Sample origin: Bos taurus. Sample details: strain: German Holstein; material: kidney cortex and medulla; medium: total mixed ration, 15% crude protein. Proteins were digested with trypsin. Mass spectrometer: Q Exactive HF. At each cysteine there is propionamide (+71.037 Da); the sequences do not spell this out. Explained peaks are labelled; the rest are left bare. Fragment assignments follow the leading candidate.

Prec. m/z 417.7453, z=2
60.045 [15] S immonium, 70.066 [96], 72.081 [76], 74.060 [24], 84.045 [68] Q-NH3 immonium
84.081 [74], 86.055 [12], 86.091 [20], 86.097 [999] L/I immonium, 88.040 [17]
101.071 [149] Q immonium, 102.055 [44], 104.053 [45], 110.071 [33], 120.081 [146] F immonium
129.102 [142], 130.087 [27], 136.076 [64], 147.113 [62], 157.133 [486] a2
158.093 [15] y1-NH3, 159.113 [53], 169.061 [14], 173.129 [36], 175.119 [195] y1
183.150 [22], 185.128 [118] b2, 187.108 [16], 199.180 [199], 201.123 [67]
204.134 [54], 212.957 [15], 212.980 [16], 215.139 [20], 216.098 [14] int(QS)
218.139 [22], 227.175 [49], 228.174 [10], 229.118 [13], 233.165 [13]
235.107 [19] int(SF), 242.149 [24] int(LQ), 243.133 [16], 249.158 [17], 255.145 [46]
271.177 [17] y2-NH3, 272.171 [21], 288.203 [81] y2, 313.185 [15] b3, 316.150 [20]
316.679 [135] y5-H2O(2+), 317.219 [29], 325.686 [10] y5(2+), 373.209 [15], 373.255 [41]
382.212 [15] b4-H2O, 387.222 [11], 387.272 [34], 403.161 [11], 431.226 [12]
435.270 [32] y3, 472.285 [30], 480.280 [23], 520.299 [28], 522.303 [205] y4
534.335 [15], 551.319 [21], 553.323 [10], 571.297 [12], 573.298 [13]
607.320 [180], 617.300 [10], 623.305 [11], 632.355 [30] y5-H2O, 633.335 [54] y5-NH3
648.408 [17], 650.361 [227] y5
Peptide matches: {"ALQSFIR": "high"}
Mods: none
Calculated monoisotopic mass: 833.4759 Da
Bonds covered: 5 of 6
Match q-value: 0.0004
Source protein: ATP-dependent RNA helicase (DDX31, A0AAA9RRF7)
Species: Bos taurus
Neutral mass: 833.476 Da